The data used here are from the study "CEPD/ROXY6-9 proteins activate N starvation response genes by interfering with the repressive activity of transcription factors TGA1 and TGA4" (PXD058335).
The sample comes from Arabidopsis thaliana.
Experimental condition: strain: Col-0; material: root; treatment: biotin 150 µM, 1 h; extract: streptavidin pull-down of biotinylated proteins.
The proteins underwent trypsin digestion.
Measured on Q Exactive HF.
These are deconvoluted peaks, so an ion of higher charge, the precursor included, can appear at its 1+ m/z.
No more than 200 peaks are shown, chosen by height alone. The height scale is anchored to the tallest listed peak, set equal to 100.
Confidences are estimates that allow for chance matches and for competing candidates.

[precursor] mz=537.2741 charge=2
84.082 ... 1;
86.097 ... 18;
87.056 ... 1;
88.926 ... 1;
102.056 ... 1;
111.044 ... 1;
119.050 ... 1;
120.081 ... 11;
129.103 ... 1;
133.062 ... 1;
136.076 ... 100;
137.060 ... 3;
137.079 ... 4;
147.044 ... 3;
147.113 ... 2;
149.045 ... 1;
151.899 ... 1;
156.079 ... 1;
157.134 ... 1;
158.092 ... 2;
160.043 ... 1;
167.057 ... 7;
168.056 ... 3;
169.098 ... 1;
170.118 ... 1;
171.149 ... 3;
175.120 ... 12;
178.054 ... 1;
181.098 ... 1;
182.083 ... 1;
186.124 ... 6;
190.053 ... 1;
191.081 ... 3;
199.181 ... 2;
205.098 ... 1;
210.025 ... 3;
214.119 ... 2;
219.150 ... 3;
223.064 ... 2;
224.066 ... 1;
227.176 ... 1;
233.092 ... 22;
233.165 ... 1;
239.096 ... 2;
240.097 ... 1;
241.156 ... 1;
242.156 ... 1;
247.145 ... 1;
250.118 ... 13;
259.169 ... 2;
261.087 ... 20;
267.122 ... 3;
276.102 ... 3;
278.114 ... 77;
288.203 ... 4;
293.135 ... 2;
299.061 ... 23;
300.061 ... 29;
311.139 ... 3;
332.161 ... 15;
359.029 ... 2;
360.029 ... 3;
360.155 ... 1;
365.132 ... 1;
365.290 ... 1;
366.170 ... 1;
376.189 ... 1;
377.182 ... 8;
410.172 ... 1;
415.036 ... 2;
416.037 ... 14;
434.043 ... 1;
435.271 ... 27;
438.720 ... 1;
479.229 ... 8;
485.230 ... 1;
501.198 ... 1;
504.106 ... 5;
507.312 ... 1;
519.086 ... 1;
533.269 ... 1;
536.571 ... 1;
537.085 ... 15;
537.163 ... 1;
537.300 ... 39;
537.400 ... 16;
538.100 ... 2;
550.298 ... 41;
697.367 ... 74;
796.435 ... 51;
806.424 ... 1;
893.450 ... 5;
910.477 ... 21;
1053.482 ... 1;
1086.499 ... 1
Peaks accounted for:
175.120  y1
288.203  y2
435.271  y3
550.298  y4
697.367  y5
796.435  y6
910.477  y7
278.114  b2
377.182  b3
158.092  y1-NH3
533.269  y4-NH3
893.450  y7-NH3
261.087  b2-NH3
360.155  b3-NH3
250.118  a2
186.124  internal-NV-CO
214.119  internal-NV
219.150  internal-VF-CO
247.145  internal-VF
376.189  internal-DFL
410.172  internal-FDF
86.097  imm L/I
87.056  imm N
120.081  imm F
136.076  imm Y
137.079  imm Y isotope
Call: YNVFDFLR
Confidence in the match: 0.99
Mods: none
Elemental formula: C52H72N12O13
Precursor error: -0.5 ppm
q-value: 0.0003
Observed mass: 1072.534 Da